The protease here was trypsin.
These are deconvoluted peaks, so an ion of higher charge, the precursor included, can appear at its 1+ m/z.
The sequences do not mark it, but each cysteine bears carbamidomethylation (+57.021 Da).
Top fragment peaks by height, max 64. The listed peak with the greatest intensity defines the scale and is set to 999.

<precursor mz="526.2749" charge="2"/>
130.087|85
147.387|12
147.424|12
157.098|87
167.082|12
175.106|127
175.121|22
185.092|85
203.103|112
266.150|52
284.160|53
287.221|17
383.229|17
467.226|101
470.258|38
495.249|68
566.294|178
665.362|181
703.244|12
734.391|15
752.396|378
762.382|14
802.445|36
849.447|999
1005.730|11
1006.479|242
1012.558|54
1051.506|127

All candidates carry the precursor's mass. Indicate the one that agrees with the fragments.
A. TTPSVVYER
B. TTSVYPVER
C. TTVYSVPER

The answer is A. Count the b and y ions that match: 7 for A, 3 for B and 3 for C.

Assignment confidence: 99%
Interpreted peaks: {"a(2)": 175.106, "y(1)": 175.121, "b(2)-H2O": 185.092, "b(2)": 203.103, "internal PSV-H2O": 266.150, "internal PSV": 284.160, "internal PSVV": 383.229, "y(3)": 467.226, "y(4)": 566.294, "y(5)": 665.362, "y(6)-H2O": 734.391, "y(6)": 752.396, "y(7)": 849.447}